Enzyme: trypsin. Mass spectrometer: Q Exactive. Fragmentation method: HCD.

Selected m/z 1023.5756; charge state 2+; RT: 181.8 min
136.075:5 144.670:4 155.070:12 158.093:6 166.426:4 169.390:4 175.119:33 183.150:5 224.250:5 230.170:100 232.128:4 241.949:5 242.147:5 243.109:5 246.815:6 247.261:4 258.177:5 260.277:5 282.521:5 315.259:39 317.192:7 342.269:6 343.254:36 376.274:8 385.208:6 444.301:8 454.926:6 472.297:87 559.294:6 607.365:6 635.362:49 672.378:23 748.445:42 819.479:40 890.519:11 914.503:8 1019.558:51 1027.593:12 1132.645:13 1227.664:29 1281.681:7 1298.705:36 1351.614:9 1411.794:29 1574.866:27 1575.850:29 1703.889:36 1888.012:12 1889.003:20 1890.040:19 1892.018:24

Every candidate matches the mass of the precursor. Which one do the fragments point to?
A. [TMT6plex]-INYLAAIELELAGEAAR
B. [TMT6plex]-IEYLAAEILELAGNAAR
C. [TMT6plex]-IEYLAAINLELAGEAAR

Final answer: B, [TMT6plex]-IEYLAAEILELAGNAAR.

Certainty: very strong
Fragment ions:
- cleaved tag, 230.170
- b(2), 472.297
- b(7), 1019.558
- b(3), 635.362
- b(4), 748.445
- b(5), 819.479
- a(1), 315.259
- y(16), 1703.889
- b(1), 343.254
- y(13), 1298.705
- y(1), 175.119
- y(14), 1411.794
- y(12), 1227.664
- y(15), 1574.866
- y(7), 672.378
- b(8), 1132.645
- y(10), 1027.593
- b(6), 890.519
- y(9), 914.503
- a(2), 444.301
- y(13)-NH3, 1281.681
- y(3), 317.192
- a(3), 607.365
- y(6), 559.294
- y(1)-NH3, 158.093
- internal-LAAE, 385.208
- internal-AGN, 243.109
- imm(Y), 136.075
- internal-LAG, 242.147